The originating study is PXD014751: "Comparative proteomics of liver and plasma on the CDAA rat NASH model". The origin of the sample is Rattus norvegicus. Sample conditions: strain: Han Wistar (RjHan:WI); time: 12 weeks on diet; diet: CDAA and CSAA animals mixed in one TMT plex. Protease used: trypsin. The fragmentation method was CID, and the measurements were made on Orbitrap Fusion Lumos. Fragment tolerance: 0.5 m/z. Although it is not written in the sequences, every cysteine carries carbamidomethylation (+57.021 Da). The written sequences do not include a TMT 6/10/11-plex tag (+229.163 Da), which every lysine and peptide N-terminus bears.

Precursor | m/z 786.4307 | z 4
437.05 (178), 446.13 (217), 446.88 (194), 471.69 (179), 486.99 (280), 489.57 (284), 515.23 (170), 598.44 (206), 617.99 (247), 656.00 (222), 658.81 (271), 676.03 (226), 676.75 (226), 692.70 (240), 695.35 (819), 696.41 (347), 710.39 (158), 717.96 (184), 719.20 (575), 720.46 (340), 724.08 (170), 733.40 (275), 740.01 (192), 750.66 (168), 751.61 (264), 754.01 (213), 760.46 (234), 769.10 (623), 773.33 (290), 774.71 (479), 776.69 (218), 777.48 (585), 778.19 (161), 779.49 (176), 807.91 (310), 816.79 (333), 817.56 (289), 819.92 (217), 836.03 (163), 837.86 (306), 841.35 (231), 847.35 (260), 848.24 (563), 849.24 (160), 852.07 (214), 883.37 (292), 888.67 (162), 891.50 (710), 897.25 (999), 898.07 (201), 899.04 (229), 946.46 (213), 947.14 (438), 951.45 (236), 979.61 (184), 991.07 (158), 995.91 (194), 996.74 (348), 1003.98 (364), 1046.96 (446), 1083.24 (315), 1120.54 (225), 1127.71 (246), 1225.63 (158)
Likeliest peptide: GLGFDATCSLVVLDKEFHPLPVNR
ID confidence: 0.90
Not ruled out: -
Mods: only the fixed ones
Elemental formula: C137[13C]8H230N34[15N]2O39S
Calculated monoisotopic mass: 3141.7051 Da
Bond coverage: 8 of 23
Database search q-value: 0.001
Protein: FGGY carbohydrate kinase domain-containing protein (Fggy, F1LSP9)
Neutral mass: 3141.694 Da
Peak assignments: y6 (695.35); y8 (979.61); y10(2+) (733.40); y13(2+) (897.25); y14(2+) (946.46); y16(2+) (1046.96); y17(3+) (751.61); b5 (719.20); b7 (891.50); b18(3+) (816.79); b9-H2O (1120.54); y5 or y13(3+) (598.44); y12(2+) or y20(3+) (847.35); y6 isotope (696.41)